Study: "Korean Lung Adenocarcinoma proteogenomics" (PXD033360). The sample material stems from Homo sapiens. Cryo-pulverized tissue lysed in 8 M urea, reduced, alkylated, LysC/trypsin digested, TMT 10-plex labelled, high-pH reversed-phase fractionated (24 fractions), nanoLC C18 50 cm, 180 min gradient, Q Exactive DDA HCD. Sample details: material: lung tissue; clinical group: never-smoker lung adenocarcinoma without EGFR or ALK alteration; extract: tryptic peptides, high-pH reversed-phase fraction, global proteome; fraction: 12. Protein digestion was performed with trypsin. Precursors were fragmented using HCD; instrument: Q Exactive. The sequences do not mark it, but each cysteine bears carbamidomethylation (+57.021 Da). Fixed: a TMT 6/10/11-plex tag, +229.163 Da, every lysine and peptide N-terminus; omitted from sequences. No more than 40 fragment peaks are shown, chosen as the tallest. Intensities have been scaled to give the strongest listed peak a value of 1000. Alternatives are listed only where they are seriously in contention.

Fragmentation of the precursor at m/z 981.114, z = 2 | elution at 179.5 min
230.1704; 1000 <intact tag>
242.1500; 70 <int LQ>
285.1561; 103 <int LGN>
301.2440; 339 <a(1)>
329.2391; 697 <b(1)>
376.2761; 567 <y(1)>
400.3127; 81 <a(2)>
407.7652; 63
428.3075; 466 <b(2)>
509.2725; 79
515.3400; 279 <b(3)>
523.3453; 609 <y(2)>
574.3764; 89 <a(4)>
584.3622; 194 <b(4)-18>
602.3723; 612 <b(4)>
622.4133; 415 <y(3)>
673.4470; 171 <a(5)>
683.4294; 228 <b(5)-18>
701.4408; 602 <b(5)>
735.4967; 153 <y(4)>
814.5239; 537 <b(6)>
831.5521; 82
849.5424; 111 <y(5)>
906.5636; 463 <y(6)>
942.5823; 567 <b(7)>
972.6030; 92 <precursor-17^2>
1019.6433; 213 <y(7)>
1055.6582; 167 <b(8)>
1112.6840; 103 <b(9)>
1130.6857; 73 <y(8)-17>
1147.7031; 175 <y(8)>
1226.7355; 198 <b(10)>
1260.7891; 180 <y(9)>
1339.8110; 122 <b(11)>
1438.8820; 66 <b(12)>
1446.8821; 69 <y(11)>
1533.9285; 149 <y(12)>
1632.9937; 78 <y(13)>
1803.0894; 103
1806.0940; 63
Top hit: VVSSVLQLGNIVFK
Probability correct: 99%
Close rivals: none close
Monoisotopic mass: 1960.2127 Da
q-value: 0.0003
Protein: Myosin-11 (MYH11, P35749)
Position in protein: 349-362
Species: Homo sapiens
Neutral mass: 1960.213 Da
Stretches of unproven order: none